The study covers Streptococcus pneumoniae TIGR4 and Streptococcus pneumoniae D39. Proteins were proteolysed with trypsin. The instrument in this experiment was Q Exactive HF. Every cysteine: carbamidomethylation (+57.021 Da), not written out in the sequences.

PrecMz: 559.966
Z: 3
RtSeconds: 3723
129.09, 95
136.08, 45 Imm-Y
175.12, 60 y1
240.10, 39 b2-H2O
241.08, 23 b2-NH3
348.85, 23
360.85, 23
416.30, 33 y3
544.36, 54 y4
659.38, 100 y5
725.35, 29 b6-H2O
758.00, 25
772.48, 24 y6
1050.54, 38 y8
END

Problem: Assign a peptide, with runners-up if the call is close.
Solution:
#1 EQEIKDYIDQIKR - very strong